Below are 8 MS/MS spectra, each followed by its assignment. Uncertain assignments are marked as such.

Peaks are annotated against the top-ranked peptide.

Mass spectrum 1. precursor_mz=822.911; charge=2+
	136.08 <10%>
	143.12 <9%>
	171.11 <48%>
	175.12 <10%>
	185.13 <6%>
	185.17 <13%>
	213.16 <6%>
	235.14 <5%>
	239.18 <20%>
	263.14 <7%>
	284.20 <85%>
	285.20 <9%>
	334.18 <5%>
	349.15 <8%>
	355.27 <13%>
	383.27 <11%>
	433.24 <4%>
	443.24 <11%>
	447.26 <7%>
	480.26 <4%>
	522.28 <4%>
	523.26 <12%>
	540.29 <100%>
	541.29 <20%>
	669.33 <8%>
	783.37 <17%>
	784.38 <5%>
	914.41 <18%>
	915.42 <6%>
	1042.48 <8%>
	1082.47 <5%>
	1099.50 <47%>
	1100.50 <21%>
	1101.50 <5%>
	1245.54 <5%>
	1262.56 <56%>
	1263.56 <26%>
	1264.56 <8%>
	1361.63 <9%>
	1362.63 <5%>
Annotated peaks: no assignments
What it could be: no confident match
Measured neutral mass: 1643.807 Da

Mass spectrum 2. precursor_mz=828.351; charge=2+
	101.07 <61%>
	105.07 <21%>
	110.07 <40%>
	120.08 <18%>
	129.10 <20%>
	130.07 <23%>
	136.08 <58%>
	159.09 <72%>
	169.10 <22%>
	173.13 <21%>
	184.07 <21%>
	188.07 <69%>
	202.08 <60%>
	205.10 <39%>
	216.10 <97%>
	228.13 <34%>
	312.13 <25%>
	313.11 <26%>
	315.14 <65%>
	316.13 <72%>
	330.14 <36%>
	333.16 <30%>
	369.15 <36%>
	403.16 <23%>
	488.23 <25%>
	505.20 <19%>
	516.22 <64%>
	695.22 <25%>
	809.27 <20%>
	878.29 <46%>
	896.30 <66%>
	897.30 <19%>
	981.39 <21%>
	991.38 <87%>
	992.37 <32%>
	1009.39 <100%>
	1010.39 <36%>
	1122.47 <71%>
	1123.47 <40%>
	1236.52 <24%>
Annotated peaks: no assignments
What it could be: unknown
Measured neutral mass: 1654.687 Da

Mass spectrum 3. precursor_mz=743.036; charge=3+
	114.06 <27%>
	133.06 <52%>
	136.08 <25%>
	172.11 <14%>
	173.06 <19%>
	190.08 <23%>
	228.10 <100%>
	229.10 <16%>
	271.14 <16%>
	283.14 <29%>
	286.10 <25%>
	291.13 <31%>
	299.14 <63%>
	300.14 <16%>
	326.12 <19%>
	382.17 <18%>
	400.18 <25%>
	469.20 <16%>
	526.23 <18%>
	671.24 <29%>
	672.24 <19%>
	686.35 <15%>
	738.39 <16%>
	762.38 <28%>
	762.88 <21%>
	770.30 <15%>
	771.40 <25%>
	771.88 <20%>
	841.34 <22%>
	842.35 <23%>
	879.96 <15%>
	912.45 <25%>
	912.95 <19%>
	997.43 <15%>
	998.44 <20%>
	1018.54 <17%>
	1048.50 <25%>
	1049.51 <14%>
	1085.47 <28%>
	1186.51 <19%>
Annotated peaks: no assignments
What it could be: not identified
Measured neutral mass: 2226.086 Da

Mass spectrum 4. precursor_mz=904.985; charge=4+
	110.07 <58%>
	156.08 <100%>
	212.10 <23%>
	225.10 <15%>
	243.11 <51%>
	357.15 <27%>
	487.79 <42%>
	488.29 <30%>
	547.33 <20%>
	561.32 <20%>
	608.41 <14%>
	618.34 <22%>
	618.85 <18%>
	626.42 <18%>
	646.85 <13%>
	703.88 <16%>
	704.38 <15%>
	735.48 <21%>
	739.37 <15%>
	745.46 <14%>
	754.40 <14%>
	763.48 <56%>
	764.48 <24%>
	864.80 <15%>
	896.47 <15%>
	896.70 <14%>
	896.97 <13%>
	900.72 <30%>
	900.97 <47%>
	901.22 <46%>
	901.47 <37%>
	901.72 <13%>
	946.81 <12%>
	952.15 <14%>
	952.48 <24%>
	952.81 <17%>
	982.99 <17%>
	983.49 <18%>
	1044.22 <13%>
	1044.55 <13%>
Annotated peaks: no assignments
What it could be: no confident match
Measured neutral mass: 3615.911 Da

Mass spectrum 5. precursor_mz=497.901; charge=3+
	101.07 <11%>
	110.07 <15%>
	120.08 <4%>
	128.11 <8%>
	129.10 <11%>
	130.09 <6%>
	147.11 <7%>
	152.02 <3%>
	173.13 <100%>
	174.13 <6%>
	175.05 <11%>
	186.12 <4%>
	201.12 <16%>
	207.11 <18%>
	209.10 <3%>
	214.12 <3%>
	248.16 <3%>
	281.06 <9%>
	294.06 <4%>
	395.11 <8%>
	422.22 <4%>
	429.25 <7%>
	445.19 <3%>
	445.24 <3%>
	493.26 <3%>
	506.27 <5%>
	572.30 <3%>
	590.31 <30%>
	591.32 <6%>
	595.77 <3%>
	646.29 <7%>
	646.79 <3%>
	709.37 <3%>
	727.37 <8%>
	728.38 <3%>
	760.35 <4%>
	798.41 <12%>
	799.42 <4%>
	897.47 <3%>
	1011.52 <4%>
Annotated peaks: no assignments
What it could be: no reliable match
Measured neutral mass: 1490.681 Da

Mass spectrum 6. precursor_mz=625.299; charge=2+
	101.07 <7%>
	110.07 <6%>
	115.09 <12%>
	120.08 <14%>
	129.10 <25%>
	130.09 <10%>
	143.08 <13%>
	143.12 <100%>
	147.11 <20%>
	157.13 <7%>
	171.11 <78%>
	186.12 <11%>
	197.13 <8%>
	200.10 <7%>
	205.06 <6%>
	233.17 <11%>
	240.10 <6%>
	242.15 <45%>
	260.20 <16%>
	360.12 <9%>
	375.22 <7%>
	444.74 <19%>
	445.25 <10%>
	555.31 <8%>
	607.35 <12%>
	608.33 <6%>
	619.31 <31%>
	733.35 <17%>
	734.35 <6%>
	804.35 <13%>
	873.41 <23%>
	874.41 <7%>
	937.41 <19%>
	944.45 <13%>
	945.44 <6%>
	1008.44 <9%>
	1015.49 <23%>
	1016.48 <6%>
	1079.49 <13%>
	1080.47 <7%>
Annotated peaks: no assignments
What it could be: unassigned
Measured neutral mass: 1248.583 Da

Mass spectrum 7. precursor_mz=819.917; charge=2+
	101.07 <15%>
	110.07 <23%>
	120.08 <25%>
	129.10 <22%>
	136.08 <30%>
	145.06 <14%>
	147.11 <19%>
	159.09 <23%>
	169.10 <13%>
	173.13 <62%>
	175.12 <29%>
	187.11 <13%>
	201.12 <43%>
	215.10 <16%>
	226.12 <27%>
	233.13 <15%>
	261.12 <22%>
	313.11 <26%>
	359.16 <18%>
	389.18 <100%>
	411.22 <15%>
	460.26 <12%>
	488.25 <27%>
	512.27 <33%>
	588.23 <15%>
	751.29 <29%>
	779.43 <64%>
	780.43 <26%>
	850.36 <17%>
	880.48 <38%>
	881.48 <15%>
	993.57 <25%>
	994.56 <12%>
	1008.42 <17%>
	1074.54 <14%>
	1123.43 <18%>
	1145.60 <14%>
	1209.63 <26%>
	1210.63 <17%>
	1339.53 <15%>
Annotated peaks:
mz,ion
129.10,y(1)-H2O
147.11,y(1)
359.16,y(3)
411.22,b(3)-NH3
What it could be:
  [Acetyl]-RTKESIES[Phospho]LLPN[Deamidated]K at M+1: 0.60
  [Acetyl]-RTKESIES[Phospho]LLPNK at M+2: 0.20
  [Acetyl]-RTKES[Phospho]IESLLPNK at M+2: 0.05
Measured neutral mass: 1637.819 Da (M+1 peak)

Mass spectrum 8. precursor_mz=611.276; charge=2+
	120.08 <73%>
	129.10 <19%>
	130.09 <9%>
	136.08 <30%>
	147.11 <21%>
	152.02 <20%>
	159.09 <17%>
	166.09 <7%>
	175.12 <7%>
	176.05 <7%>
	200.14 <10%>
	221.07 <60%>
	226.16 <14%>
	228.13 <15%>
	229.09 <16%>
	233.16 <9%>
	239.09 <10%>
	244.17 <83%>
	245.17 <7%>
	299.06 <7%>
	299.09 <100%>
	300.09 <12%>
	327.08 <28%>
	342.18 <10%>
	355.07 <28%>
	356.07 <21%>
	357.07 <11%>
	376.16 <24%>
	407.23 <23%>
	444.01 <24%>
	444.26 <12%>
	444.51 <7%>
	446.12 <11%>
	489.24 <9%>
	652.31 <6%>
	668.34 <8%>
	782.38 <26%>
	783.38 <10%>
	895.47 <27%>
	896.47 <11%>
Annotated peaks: no assignments
What it could be: unknown
Measured neutral mass: 1220.537 Da

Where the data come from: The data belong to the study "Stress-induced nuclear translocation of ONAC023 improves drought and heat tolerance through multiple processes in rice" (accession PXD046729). Organism(s): Oryza sativa. The study asks how the rice NAC transcription factor ONAC023 is moved into the nucleus under drought and heat stress. Anti-FLAG immunoprecipitation followed by mass spectrometry was done on seedlings of a line overexpressing FLAG-tagged ONAC023 and on wild-type seedlings, after drought or heat stress, in two repeats, to find interacting proteins. Recorded for this sample: strain: Zhonghua 11 (japonica); material: seedlings; extract: anti-FLAG immunoprecipitation, in-gel trypsin digest. Measured on LTQ Orbitrap Velos. Low-resolution MS/MS; allow 0.5 m/z on fragment masses.